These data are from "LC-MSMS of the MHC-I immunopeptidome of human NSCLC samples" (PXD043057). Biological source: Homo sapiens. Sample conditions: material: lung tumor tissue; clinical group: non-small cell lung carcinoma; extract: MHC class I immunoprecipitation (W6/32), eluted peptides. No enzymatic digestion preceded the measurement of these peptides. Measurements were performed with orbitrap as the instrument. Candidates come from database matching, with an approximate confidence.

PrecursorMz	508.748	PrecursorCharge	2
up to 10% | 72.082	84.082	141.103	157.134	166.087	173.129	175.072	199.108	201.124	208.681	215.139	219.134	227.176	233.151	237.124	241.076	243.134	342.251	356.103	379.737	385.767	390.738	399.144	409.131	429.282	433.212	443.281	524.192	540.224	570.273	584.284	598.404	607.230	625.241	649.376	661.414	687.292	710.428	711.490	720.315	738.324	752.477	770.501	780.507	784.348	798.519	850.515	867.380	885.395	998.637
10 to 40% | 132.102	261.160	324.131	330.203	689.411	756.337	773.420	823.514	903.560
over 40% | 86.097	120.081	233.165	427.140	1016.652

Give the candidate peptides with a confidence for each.
FIADHCPTL
P(correct): 99%
Lower-ranked matches: -

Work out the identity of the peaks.
mz,ion
132.102,y1+
233.151,y2+
330.203,y3+
433.212,y4+
570.273,y5+
756.337,y7+
261.160,b2+
584.284,b5+
687.292,b6+
784.348,b7+
885.395,b8+
215.139,y2-H2O+
738.324,y7-H2O+
867.380,b8-H2O+
233.165,a2+
199.108,internal PT
241.076,internal HC
324.131,internal ADH
356.103,internal DHC
427.140,internal ADHC
86.097,Imm-L/I
120.081,Imm-F

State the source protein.
COP9 signalosome complex subunit 1 (GPS1, Q13098), residues 62 to 70.